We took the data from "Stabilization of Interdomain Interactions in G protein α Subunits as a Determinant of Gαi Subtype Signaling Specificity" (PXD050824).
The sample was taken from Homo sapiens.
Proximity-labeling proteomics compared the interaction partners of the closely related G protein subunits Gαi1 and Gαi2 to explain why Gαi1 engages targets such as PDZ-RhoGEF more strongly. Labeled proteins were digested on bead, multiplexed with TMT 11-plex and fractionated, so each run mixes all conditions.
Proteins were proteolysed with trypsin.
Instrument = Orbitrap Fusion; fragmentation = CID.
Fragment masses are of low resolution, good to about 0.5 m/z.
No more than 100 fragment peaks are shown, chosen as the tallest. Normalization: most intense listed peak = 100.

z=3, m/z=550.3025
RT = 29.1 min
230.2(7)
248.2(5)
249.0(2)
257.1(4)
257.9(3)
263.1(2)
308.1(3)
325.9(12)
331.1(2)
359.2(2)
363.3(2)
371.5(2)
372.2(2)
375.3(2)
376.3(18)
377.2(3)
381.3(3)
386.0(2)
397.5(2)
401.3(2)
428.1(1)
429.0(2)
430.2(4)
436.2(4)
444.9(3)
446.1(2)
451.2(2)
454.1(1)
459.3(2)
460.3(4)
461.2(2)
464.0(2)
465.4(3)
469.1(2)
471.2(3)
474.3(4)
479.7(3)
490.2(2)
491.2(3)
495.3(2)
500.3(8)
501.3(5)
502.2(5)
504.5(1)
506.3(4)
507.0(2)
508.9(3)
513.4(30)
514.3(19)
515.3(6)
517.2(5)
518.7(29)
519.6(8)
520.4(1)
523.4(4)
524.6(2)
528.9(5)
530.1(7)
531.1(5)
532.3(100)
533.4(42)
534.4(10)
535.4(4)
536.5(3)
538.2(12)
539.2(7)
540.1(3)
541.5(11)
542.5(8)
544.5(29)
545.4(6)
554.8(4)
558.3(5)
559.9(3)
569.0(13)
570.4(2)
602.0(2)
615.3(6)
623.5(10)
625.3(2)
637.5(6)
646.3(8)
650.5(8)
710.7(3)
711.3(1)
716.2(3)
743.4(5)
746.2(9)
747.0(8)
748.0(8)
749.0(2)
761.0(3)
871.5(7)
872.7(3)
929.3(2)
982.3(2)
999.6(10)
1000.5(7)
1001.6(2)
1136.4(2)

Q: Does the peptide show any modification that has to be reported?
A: Yes, the peptide bears a TMT 6/10/11-plex tag on the N-terminus and a TMT 6/10/11-plex tag on K10.

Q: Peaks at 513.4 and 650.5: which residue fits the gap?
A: A difference of 137.1 is observed; it matches histidine (H), residue mass 137.1.

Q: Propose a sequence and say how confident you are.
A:
#1 (+229.16)-EAQGQQQHHK(+229.16) | 0.99

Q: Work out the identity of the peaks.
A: [(325.9, "y3^2"), (376.3, "y1"), (377.2, "y1+i"), (430.2, "b2"), (500.3, "b7^2"), (513.4, "y2"), (544.5, "prec-H2O^3"), (558.3, "b3"), (569.0, "b8^2"), (615.3, "b4"), (650.5, "y3"), (743.4, "b5"), (871.5, "b6"), (999.6, "b7"), (1000.5, "b7+i")]

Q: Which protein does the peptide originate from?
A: Pseudouridylate synthase RPUSD4, mitochondrial (RPUSD4, Q96CM3), residues 208 to 217.

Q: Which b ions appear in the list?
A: b2, b3, b4, b5, b6, b7 and b8.

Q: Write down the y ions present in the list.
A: y1, y2 and y3.

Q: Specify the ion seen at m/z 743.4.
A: The signal at m/z 743.4 corresponds to b5, namely the first 5 residues (EAQGQ), charge 1+.